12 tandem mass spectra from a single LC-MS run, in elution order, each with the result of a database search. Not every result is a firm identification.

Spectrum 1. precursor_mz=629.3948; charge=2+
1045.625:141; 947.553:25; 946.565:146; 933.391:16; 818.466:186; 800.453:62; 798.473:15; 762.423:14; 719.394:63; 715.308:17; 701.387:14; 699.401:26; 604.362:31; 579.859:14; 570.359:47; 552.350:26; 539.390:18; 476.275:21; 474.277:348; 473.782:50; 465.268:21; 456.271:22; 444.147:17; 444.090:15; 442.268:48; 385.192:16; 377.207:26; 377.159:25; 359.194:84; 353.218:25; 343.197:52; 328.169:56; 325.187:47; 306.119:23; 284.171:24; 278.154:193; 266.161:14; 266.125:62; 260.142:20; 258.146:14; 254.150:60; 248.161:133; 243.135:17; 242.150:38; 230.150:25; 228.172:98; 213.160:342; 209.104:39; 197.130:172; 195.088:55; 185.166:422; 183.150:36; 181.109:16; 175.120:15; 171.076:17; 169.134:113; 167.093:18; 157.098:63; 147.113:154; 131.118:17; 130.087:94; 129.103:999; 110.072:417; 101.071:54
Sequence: VLVKVDKVETK
Assignment confidence: 99%
Mods: none; Precursor mass error: +3.7 ppm; Explained intensity: 57%; Bonds covered: 10 of 10; Source protein: Co-chaperonin GroES (groES, A0AA87NNR8)
Fragment ions:
* 147.113 = y1
* 248.161 = y2
* 377.207 = y3
* 476.275 = y4
* 604.362 = y5
* 719.394 = y6
* 818.466 = y7
* 946.565 = y8
* 473.782 = y8 2+
* 1045.625 = y9
* 579.859 = y10 2+
* 213.160 = b2
* 539.390 = b5
* 129.103 = y1-H2O
* 130.087 = y1-NH3
* 230.150 = y2-H2O
* 359.194 = y3-H2O
* 701.387 = y6-H2O
* 800.453 = y7-H2O
* 465.268 = y8-NH3 2+
* 185.166 = a2
* 343.197 = internal KVD
* 442.268 = internal VKVD

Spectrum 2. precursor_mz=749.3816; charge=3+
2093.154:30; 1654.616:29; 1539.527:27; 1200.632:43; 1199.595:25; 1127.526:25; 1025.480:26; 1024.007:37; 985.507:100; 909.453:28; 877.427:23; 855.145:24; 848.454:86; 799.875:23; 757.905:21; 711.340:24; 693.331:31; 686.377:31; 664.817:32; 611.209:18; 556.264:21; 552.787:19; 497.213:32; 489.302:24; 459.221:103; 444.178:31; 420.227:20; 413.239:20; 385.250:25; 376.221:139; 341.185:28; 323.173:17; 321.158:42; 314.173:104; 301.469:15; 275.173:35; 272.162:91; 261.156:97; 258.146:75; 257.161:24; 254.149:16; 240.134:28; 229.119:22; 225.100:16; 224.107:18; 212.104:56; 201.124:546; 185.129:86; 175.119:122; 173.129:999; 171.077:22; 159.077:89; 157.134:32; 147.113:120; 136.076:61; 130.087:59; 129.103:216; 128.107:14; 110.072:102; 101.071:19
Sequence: SLASATSDGKETLHSSNAITQK
Assignment confidence: 90%
Mods: none; Precursor mass error: +1.9 ppm; Explained intensity: 68%; Bonds covered: 8 of 21; Source protein: Methyl-accepting chemotaxis protein (HMPREF9195_00228, A0AA87TFH6)
Fragment ions:
* 147.113 = y1
* 275.173 = y2
* 376.221 = y3
* 489.302 = y4
* 848.454 = y8
* 985.507 = y9
* 201.124 = b2
* 272.162 = b3
* 129.103 = y1-H2O
* 130.087 = y1-NH3
* 257.161 = y2-H2O
* 258.146 = y2-NH3
* 254.149 = b3-H2O
* 341.185 = b4-H2O
* 173.129 = a2
* 157.134 = internal LA-CO
* 159.077 = internal AS
* 185.129 = internal LA
* 225.100 = internal HS
* 101.071 = Imm-Q
* 110.072 = Imm-H

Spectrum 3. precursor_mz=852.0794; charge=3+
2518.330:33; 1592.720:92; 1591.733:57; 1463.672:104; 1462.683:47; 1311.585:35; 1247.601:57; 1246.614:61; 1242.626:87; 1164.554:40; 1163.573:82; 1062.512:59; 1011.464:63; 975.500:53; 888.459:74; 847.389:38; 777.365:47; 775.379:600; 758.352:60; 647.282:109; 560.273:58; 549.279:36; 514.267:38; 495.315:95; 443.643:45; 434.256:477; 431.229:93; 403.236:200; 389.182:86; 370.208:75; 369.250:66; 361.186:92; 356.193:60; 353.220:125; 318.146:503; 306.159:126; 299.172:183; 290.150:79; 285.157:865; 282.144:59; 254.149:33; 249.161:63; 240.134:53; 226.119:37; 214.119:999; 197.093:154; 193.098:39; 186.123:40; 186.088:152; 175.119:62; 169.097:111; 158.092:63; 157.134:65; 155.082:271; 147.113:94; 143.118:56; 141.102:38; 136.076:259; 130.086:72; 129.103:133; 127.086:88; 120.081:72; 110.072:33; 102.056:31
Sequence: VNAIAPGYIETDM[Oxidation]TSSLPEDMRK
Assignment confidence: 90%
Mods: oxidation on M13; Precursor mass error: +2.8 ppm; Explained intensity: 75%; Bonds covered: 10 of 22; Source protein: 3-oxoacyl-[acyl-carrier-protein] reductase (HMPREF9195_00446, A0AA87NNC8)
Fragment ions:
* 147.113 = y1
* 434.256 = y3
* 549.279 = y4
* 775.379 = y6
* 888.459 = y7
* 975.500 = y8
* 1062.512 = y9
* 1163.573 = y10
* 214.119 = b2
* 285.157 = b3
* 129.103 = y1-H2O
* 130.086 = y1-NH3
* 758.352 = y6-NH3
* 1246.614 = y11-CH4SO
* 1462.683 = y13-CH4SO
* 1591.733 = y14-CH4SO
* 197.093 = b2-NH3
* 186.123 = a2
* 127.086 = internal PG-CO
* 141.102 = internal AP-CO
* 155.082 = internal PG
* 158.092 = internal NA-CO
* 169.097 = internal AP
* 186.088 = internal NA
* 226.119 = internal APG
* 299.172 = internal NAI
* 318.146 = internal PGY
* 353.220 = internal AIAP
* 370.208 = internal NAIA
* 389.182 = internal APGY
* 431.229 = internal PGYI
* 560.273 = internal PGYIE
* 102.056 = Imm-E
* 136.076 = Imm-Y

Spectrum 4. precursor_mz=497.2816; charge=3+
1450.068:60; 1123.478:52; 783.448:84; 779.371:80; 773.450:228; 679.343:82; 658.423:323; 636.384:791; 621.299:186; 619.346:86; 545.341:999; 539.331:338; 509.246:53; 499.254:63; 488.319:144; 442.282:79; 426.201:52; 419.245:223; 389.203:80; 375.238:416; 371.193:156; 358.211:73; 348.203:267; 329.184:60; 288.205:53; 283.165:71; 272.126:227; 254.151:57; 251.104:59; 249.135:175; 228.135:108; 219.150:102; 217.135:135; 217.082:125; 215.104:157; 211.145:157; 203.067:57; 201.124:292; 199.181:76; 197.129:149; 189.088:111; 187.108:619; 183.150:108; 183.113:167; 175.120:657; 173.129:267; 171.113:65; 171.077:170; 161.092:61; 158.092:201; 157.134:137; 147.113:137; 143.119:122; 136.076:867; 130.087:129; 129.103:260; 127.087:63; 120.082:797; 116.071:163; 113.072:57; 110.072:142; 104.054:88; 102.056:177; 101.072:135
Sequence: TSTVQVTDLGITVR
Assignment confidence: 99%
Mods: none; Precursor mass error: +5.5 ppm; Explained intensity: 32%; Bonds covered: 8 of 13; Source protein: Alpha-2-macroglobulin domain-containing protein (HMPREF9195_01660, A0AA87NR55)
Fragment ions:
* 175.120 = y1
* 375.238 = y3
* 488.319 = y4
* 545.341 = y5
* 658.423 = y6
* 773.450 = y7
* 189.088 = b2
* 389.203 = b4
* 158.092 = y1-NH3
* 358.211 = y3-NH3
* 171.077 = b2-H2O
* 272.126 = b3-H2O
* 371.193 = b4-H2O
* 499.254 = b5-H2O
* 161.092 = a2
* 329.184 = internal TVQ
* 101.072 = Imm-Q

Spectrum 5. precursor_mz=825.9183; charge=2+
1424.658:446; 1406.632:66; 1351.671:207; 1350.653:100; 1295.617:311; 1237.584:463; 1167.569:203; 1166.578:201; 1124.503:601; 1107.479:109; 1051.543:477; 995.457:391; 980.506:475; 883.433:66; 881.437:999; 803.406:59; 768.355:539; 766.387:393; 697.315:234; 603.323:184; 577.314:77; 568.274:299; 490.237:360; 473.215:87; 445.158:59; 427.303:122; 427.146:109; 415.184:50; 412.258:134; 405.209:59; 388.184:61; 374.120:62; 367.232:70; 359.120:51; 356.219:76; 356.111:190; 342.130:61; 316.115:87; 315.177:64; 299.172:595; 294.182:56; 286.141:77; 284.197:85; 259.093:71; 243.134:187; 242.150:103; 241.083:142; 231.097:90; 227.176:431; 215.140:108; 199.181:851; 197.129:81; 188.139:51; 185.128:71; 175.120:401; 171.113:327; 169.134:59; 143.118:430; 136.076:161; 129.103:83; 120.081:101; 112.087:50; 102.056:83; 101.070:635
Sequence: LLEEDAVLAEYTER
Assignment confidence: 99%
Mods: none; Precursor mass error: +4.4 ppm; Explained intensity: 53%; Bonds covered: 11 of 13; Source protein: Methyl-galactoside transport system permease (HMPREF9195_01201, A0AA87NM37)
Fragment ions:
* 175.120 = y1
* 405.209 = y3
* 568.274 = y4
* 697.315 = y5
* 768.355 = y6
* 881.437 = y7
* 980.506 = y8
* 1051.543 = y9
* 1166.578 = y10
* 1295.617 = y11
* 1424.658 = y12
* 227.176 = b2
* 356.219 = b3
* 388.184 = y3-NH3
* 199.181 = a2
* 185.128 = internal LA
* 215.140 = internal LE-CO
* 231.097 = internal TE
* 241.083 = internal EE-H2O
* 243.134 = internal LE
* 259.093 = internal EE
* 284.197 = internal AVL
* 286.141 = internal DAV
* 316.115 = internal EDA
* 356.111 = internal EED-H2O
* 374.120 = internal EED
* 415.184 = internal EDAV
* 445.158 = internal EEDA
* 102.056 = Imm-E
* 112.087 = Imm-R-NH3
* 136.076 = Imm-Y
Probable second peptide in the scan: GLQLLENDYLGGGGSR/2 at m/z 824.92, with b2 171.113, b3 299.172, b4 412.258, y6 490.237, y7 603.323, y8 766.387, y10 995.457, y11 1124.503, y12 1237.584

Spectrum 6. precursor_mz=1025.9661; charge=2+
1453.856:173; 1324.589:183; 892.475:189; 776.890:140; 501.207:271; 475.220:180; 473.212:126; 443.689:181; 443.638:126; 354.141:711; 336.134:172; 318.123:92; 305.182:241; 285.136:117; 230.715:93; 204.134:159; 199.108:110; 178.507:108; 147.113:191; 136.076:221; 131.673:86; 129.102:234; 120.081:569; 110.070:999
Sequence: SEHFC[Carbamidomethyl]YTSFPTFELTGK
Assignment confidence: 90%
Mods: carbamidomethylation on C5; Precursor mass error: +1.7 ppm; Explained intensity: 79%; Bonds covered: 6 of 16; Source protein: Glycerate dehydrogenase (HMPREF9195_02296, A0AA87TE26)
Fragment ions:
* 147.113 = y1
* 204.134 = y2
* 305.182 = y3
* 892.475 = y8
* 354.141 = b3
* 501.207 = b4
* 129.102 = y1-H2O
* 336.134 = b3-H2O
* 473.212 = a4
* 199.108 = internal PT
* 285.136 = internal HF
* 475.220 = internal PTFE
* 110.070 = Imm-H
* 120.081 = Imm-F
* 136.076 = Imm-Y

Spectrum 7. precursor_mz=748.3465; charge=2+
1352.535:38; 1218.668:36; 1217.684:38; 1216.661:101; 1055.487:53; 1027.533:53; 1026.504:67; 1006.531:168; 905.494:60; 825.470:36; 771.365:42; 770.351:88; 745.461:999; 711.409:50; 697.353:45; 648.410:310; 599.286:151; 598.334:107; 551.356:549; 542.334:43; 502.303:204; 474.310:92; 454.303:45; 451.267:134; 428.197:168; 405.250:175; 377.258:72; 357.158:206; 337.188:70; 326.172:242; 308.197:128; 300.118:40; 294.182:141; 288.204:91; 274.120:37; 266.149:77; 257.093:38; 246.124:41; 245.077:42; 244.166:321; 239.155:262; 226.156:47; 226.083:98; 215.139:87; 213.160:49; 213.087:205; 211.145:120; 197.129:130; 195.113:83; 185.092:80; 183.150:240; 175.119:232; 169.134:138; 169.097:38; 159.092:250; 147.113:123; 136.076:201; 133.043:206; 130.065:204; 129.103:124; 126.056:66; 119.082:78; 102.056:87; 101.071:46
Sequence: [Gln->pyro-Glu]-QNDESNNLFYIR
Assignment confidence: 90%
Mods: cyclisation to pyroglutamate on the N-terminus; Precursor mass error: +3.0 ppm; Explained intensity: 12%; Bonds covered: 6 of 11; Source protein: Cyclic nucleotide-binding domain-containing protein (HMPREF9195_00353, A0AA87NTG0)
Fragment ions:
* 175.119 = y1
* 288.204 = y2
* 451.267 = y3
* 598.334 = y4
* 825.470 = y6
* 226.083 = b2
* 101.071 = Imm-Q
* 102.056 = Imm-E
* 136.076 = Imm-Y

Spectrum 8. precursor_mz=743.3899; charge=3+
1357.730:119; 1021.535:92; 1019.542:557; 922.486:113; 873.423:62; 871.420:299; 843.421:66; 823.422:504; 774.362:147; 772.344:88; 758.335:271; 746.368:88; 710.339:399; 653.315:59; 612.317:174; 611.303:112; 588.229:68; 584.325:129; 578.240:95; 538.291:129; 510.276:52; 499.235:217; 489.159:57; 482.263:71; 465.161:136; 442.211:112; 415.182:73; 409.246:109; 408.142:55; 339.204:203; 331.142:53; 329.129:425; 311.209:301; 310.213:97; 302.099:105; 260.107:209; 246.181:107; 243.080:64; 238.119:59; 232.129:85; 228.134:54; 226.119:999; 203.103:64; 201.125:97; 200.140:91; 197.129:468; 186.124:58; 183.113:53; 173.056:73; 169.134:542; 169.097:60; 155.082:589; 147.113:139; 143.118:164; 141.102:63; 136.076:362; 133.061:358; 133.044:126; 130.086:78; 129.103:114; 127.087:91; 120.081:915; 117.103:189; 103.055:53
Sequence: VC[Carbamidomethyl]PAC[Carbamidomethyl]LGLPGALPVIGDEYVK
Assignment confidence: 99%
Mods: carbamidomethylation on C2 and carbamidomethylation on C5; Precursor mass error: +4.4 ppm; Explained intensity: 57%; Bonds covered: 13 of 20; Source protein: Aspartyl/glutamyl-tRNA(Asn/Gln) amidotransferase subunit B (gatB, A0AA87TEE4)
Fragment ions:
* 147.113 = y1
* 246.181 = y2
* 409.246 = y3
* 538.291 = y4
* 653.315 = y5
* 710.339 = y6
* 823.422 = y7
* 922.486 = y8
* 1019.542 = y9
* 510.276 = y9 2+
* 1357.730 = y13
* 260.107 = b2
* 588.229 = b5
* 758.335 = b7
* 871.420 = b8
* 129.103 = y1-H2O
* 130.086 = y1-NH3
* 843.421 = a8
* 226.119 = internal PGA
* 302.099 = internal GDE
* 310.213 = internal LPV
* 329.129 = internal C[Carbamidomethyl]PA
* 331.142 = internal C[Carbamidomethyl]LG
* 339.204 = internal LPGA
* 408.142 = internal DEY
* 415.182 = internal IGDE
* 442.211 = internal PAC[Carbamidomethyl]L
* 465.161 = internal GDEY
* 482.263 = internal PVIGD
* 489.159 = internal C[Carbamidomethyl]PAC[Carbamidomethyl]
* 499.235 = internal PAC[Carbamidomethyl]LG
* 611.303 = internal PVIGDE
* 612.317 = internal PAC[Carbamidomethyl]LGL
* 133.044 = Imm-C(cam)
* 136.076 = Imm-Y

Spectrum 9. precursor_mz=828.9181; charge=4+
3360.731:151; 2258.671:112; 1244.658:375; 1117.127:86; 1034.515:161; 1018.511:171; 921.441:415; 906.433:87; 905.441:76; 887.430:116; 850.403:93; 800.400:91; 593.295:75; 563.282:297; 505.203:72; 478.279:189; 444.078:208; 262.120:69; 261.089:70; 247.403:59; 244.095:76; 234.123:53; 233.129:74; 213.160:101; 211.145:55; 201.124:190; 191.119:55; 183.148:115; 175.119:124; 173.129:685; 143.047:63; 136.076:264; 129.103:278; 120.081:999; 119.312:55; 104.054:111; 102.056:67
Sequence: KGDYVPASSIIATFDPYNEPILAEQDGFVR
Assignment confidence: 90%
Mods: none; Precursor mass error: +2.5 ppm; Explained intensity: 73%; Bonds covered: 10 of 29; Source protein: DNA-directed RNA polymerase subunit beta' (rpoC, A0AA87NRH8)
Fragment ions:
* 175.119 = y1
* 478.279 = y4
* 593.295 = y5
* 850.403 = y7
* 921.441 = y8
* 1034.515 = y9
* 1244.658 = y11
* 563.282 = b5
* 905.441 = b9
* 1018.511 = b10
* 800.400 = b8-H2O
* 887.430 = b9-H2O
* 173.129 = internal SI-CO
* 183.148 = internal PI-CO
* 201.124 = internal SI
* 211.145 = internal PI
* 244.095 = internal NE
* 102.056 = Imm-E
* 120.081 = Imm-F
* 136.076 = Imm-Y

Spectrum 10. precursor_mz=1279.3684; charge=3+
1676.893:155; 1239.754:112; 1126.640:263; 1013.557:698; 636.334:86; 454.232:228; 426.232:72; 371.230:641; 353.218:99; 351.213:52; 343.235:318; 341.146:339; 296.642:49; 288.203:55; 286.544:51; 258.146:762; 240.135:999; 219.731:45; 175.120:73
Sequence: GSIIIPENITVIDSNAFAGAAELSNVILPEKLEEIR
Assignment confidence: 60%
Alternative assignments: something unlisted (40%)
Fragment ions:
* 175.120 = y1
* 288.203 = y2
* 1013.557 = y8
* 1126.640 = y9
* 1239.754 = y10
* 1676.893 = y31 2+
* 258.146 = b3
* 371.230 = b4
* 240.135 = b3-H2O
* 353.218 = b4-H2O
* 343.235 = a4
* 341.146 = internal PEN
* 454.232 = internal IPEN

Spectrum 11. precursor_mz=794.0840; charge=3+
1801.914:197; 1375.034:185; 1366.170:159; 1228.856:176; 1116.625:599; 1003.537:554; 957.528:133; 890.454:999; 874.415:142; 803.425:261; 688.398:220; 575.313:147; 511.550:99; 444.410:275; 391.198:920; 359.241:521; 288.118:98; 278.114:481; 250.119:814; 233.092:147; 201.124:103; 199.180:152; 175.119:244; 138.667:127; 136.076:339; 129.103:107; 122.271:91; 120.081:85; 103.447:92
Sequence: NYLLSDTASDAILLSDITDALR
Assignment confidence: 90%
Mods: none; Precursor mass error: +5.6 ppm; Explained intensity: 74%; Bonds covered: 10 of 21; Source protein: Signal peptide peptidase SppA, 67K type (HMPREF9195_01271, A0AA87TF01)
Fragment ions:
* 175.119 = y1
* 359.241 = y3
* 575.313 = y5
* 688.398 = y6
* 803.425 = y7
* 890.454 = y8
* 1003.537 = y9
* 1116.625 = y10
* 278.114 = b2
* 391.198 = b3
* 250.119 = a2
* 201.124 = internal LS
* 288.118 = internal DTA
* 136.076 = Imm-Y

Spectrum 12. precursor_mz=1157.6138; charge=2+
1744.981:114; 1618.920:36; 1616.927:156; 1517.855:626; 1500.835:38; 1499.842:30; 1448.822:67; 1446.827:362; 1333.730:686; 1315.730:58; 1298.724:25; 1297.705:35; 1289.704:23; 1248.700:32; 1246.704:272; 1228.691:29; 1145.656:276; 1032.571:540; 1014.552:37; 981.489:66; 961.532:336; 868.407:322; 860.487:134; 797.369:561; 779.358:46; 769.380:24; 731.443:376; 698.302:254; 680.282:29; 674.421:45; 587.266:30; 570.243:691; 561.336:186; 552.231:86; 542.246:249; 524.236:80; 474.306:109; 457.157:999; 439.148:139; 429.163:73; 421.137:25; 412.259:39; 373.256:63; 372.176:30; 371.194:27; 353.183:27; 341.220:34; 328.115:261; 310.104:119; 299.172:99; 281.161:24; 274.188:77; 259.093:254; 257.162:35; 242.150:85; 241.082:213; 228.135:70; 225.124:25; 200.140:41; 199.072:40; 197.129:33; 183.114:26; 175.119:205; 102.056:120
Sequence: [Gln->pyro-Glu]-QSEEIQVALSTLATEGLSTVVR
Assignment confidence: 99%
Mods: cyclisation to pyroglutamate on the N-terminus; Precursor mass error: +2.9 ppm; Explained intensity: 95%; Bonds covered: 20 of 21; Source protein: HEAT repeat domain-containing protein (HMPREF9195_01524, A0AA87NPX7)
Fragment ions:
* 175.119 = y1
* 274.188 = y2
* 373.256 = y3
* 474.306 = y4
* 561.336 = y5
* 674.421 = y6
* 731.443 = y7
* 860.487 = y8
* 961.532 = y9
* 1032.571 = y10
* 1145.656 = y11
* 1246.704 = y12
* 1333.730 = y13
* 1446.827 = y14
* 1517.855 = y15
* 1616.927 = y16
* 1744.981 = y17
* 199.072 = b2
* 328.115 = b3
* 457.157 = b4
* 570.243 = b5
* 698.302 = b6
* 797.369 = b7
* 868.407 = b8
* 981.489 = b9
* 257.162 = y2-NH3
* 1014.552 = y10-H2O
* 1228.691 = y12-H2O
* 1315.730 = y13-H2O
* 1499.842 = y15-H2O
* 1500.835 = y15-NH3
* 310.104 = b3-H2O
* 439.148 = b4-H2O
* 552.231 = b5-H2O
* 779.358 = b7-H2O
* 429.163 = a4
* 542.246 = a5
* 769.380 = a7
* 200.140 = internal QV-CO
* 228.135 = internal QV
* 241.082 = internal EE-H2O
* 242.150 = internal IQ
* 259.093 = internal EE
* 299.172 = internal QVA
* 341.220 = internal IQV
* 353.183 = internal EIQ-H2O
* 371.194 = internal EIQ
* 372.176 = internal EEI
* 412.259 = internal IQVA
* 102.056 = Imm-E

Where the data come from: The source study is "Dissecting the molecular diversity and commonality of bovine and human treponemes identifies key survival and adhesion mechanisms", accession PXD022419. Sample details: material: cell pellet. The digest was prepared with trypsin. The instrument used was Q Exactive.